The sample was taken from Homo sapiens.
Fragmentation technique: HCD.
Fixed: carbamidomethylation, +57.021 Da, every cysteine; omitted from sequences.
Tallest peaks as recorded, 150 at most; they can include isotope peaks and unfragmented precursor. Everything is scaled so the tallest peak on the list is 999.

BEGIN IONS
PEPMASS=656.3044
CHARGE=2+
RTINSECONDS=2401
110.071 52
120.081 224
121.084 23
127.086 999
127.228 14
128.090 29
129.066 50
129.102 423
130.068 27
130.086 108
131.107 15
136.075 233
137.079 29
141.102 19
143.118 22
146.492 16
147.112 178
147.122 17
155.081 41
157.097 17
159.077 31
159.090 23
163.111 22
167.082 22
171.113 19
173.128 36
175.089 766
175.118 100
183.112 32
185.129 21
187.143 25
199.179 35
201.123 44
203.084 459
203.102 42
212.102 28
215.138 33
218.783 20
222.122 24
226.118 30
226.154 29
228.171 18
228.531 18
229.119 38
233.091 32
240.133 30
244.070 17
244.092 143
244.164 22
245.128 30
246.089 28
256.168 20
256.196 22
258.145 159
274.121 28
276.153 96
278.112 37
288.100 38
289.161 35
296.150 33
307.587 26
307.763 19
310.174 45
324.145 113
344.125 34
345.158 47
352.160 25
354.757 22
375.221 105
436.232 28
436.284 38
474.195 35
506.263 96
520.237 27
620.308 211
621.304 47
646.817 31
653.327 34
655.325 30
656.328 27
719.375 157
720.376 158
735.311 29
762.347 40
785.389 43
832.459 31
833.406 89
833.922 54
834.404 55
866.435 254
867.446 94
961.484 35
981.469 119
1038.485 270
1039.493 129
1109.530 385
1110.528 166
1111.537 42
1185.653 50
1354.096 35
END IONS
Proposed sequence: AMAGDFVNMVEK (99%)
PTMs: none
Formula: C56H90N14O18S2
Monoisotopic mass: 1310.5999 Da
Mass error: -4.3 ppm
Matched intensity: 57%
Protein match: 60 kDa heat shock protein, mitochondrial (HSPD1, P10809)
Protein positions: 505-516
Organism: Homo sapiens
Order not shown by the fragments: A1-M2
Ion assignments:
- 175.09: a2
- 203.08: b2
- 129.10: y1-H2O
- 1109.53: y10
- 1038.49: y9
- 866.44: y7
- 120.08: F immonium
- 620.31: y5
- 147.11: y1
- 1110.53: y10 isotope
- 258.15: y2-H2O
- 719.38: y6
- 244.09: int(AGD)
- 1039.49: y9 isotope
- 981.47: y8
- 130.09: y1-NH3
- 375.22: y3
- 276.15: y2
- 506.26: y4
- 867.45: y7 isotope
- 129.07: int(AG)
- 345.16: int(VNM)
- 201.12: int(VE-CO)
- 1111.54: y10 2nd isotope
- 229.12: int(VE)
- 274.12: b3
- 246.09: int(NM)
- 121.08: F immonium isotope